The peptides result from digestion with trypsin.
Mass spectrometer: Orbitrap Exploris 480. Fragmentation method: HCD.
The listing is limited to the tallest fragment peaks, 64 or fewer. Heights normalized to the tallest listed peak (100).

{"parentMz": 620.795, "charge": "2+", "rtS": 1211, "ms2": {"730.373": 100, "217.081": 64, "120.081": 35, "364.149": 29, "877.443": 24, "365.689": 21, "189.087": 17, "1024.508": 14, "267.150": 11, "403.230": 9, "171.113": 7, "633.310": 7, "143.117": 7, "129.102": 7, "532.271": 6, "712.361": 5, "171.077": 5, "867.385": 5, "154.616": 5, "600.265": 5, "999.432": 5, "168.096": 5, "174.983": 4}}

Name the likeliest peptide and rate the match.
SEFFPTEAGQK
Reliability: 99%

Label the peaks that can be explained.
F immonium	120.081
y1-H2O	129.102
a2	189.087
b2	217.081
b3	364.149
y7 2+	365.689
y4	403.230
y5	532.271
y7-H2O	712.361
y7	730.373
y8	877.443
y9	1024.508

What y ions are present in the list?
y4, y5, y7, y8 and y9.

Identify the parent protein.
ATP-dependent 6-phosphofructokinase (pfkA, A0A4P9C8Y5), residues 72 to 82.

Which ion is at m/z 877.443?
m/z 877.443 corresponds to y8, i.e. the last 8 residues (FPTEAGQK), charge 1+.

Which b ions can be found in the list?
b2 and b3.